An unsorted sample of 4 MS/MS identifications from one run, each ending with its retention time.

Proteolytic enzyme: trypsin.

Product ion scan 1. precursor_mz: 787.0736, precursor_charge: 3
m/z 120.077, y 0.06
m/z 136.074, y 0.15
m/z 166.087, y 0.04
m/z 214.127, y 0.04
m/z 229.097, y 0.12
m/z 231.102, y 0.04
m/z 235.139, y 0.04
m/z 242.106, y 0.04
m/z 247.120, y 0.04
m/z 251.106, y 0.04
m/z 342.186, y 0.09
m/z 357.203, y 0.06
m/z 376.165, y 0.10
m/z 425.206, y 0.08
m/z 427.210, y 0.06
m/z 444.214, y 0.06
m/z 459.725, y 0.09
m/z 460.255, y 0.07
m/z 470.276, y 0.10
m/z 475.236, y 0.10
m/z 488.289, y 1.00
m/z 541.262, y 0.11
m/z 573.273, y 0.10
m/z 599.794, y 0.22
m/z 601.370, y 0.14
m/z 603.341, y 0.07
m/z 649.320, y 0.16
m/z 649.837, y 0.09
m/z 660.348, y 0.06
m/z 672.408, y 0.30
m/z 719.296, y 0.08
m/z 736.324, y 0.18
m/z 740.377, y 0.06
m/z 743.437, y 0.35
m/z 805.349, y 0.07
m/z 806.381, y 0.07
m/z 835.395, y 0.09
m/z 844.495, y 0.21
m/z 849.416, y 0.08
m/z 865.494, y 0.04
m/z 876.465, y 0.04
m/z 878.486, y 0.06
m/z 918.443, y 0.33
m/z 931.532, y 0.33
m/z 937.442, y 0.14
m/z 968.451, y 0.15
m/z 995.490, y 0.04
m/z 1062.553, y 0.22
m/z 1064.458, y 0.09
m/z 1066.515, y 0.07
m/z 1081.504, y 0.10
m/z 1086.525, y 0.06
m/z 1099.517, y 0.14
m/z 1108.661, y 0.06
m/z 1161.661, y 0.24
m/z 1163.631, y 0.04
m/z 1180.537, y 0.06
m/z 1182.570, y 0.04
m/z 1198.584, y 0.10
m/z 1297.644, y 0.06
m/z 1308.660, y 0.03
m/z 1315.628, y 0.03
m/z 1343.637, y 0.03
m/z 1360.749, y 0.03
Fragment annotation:
* 488.289 = y4
* 601.370 = y5
* 672.408 = y6
* 743.437 = y7
* 844.495 = y8
* 931.532 = y9
* 1062.553 = y10
* 1161.661 = y11
* 247.120 = b2
* 376.165 = b3
* 475.236 = b4
* 736.324 = b6
* 849.416 = b7
* 1099.517 = b9
* 1198.584 = b10
* 1297.644 = b11
* 470.276 = y4-H2O
* 229.097 = b2-H2O
* 719.296 = b6-NH3
* 918.443 = b8-H2O
* 1081.504 = b9-H2O
* 1180.537 = b10-H2O
* 251.106 = int. SY
* 342.186 = int. LPM
* 136.074 = imm(Y)
Candidates:
#1 VM(ox)EVNFLSYVVMSTAALPMLK (confident, 99%)
RT: 74.5 min

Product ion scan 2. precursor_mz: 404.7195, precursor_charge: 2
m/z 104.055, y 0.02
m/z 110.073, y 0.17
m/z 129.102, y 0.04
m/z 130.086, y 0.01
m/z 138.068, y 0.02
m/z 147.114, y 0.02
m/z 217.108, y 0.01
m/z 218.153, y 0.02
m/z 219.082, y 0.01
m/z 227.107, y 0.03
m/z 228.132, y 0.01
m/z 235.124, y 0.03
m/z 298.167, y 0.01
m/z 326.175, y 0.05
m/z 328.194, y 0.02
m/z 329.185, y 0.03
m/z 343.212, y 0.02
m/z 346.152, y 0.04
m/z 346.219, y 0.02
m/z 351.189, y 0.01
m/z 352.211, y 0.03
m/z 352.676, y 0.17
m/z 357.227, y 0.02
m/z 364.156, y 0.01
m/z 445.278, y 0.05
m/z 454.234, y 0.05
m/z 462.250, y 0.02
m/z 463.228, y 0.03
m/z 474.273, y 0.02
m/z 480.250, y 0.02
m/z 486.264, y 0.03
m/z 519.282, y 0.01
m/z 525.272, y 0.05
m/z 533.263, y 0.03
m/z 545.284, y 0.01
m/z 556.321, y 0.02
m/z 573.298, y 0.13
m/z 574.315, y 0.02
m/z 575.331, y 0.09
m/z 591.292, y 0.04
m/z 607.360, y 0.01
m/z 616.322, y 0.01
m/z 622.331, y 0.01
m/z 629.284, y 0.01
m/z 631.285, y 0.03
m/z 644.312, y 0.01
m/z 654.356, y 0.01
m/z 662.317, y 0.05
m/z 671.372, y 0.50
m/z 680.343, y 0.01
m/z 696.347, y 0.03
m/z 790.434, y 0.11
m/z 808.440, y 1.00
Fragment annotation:
* 147.114 = y1
* 218.153 = y2
* 346.219 = y3
* 445.278 = y4
* 574.315 = y5
* 671.372 = y6
* 235.124 = b2
* 364.156 = b3
* 463.228 = b4
* 591.292 = b5
* 662.317 = b6
* 129.102 = y1-H2O
* 130.086 = y1-NH3
* 328.194 = y3-H2O
* 329.185 = y3-NH3
* 556.321 = y5-H2O
* 654.356 = y6-NH3
* 217.108 = b2-H2O
* 346.152 = b3-H2O
* 573.298 = b5-H2O
* 644.312 = b6-H2O
* 808.440 = precursor
* 326.175 = int. PEV
* 454.234 = int. PEVQ
* 525.272 = int. PEVQA
* 110.073 = imm(H)
Candidates:
#1 HPEVQAK (confident, 99%)
RT: 9.5 min

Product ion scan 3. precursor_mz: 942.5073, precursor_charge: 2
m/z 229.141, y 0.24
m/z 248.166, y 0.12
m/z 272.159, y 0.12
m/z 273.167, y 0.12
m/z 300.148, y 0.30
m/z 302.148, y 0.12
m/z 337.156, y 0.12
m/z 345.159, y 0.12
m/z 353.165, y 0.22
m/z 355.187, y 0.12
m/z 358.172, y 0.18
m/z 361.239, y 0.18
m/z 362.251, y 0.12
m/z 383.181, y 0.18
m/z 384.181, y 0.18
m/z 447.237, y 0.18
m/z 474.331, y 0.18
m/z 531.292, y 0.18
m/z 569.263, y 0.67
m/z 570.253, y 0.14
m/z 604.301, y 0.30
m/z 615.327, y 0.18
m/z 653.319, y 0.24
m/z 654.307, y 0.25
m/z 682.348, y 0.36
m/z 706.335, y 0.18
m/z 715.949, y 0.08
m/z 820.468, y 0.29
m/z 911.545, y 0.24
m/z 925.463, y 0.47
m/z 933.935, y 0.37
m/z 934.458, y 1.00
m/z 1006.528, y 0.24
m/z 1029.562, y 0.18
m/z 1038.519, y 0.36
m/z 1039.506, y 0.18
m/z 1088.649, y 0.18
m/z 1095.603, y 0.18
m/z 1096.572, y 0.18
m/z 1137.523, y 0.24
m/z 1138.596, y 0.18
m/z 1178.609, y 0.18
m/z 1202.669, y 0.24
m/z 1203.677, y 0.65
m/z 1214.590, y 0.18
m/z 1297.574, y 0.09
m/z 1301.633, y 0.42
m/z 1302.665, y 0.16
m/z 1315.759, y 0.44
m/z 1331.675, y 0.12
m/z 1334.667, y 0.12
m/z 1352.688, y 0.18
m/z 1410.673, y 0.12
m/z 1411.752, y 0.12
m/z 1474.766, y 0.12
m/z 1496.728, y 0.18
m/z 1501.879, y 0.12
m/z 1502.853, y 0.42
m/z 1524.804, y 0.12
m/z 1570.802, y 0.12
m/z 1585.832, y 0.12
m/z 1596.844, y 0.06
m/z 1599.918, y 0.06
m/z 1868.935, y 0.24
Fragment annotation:
* 248.166 = y2
* 361.239 = y3
* 474.331 = y4
* 1088.649 = y9
* 1202.669 = y10
* 1315.759 = y11
* 1501.879 = y12
* 383.181 = b4
* 569.263 = b5
* 682.348 = b6
* 1038.519 = b9
* 1297.574 = b11
* 1410.673 = b12
* 1039.506 = b9 M+1
Candidates:
#1 SGTHWLNEIVC(cam)LILTK (confident, 99%)
RT: 71.7 min

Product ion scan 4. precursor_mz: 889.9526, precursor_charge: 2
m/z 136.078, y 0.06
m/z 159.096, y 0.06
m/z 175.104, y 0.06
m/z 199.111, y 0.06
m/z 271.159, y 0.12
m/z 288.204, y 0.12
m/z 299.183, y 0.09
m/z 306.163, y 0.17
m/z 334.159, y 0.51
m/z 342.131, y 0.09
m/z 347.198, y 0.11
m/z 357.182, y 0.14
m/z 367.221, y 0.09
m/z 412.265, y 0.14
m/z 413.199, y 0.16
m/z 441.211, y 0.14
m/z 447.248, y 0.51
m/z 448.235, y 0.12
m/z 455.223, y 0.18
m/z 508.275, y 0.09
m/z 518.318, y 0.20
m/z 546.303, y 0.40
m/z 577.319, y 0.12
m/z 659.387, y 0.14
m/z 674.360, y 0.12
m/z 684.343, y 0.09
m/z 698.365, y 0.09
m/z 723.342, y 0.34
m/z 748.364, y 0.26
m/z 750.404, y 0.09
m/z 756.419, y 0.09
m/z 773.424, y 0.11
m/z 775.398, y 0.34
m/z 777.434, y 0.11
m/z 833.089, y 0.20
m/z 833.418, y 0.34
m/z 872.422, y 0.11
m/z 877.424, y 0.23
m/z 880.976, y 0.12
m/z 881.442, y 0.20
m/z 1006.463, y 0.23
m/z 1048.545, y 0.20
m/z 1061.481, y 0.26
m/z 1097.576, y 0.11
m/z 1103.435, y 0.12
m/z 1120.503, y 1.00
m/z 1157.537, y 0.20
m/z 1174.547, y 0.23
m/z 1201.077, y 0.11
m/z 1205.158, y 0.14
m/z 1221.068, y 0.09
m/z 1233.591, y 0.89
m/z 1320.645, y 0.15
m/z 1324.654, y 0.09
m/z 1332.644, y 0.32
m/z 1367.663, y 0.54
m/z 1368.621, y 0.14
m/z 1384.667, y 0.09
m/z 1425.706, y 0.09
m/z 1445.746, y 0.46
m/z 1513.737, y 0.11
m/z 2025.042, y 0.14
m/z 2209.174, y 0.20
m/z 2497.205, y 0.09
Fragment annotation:
* 347.198 = y3
* 577.319 = y5
* 748.364 = y7
* 877.424 = y8
* 1006.463 = y9
* 1120.503 = y10
* 1233.591 = y11
* 1332.644 = y12
* 1445.746 = y13
* 334.159 = b2
* 447.248 = b3
* 546.303 = b4
* 659.387 = b5
* 773.424 = b6
* 1103.435 = y10-NH3
* 756.419 = b6-NH3
* 306.163 = a2
* 518.318 = a4
* 880.976 = precursor-H2O 2+
* 881.442 = precursor-NH3 2+
* 357.182 = int. INE
Candidates:
#1 FWLVINEEGNMVTAR (confident, 99%)
RT: 61.2 min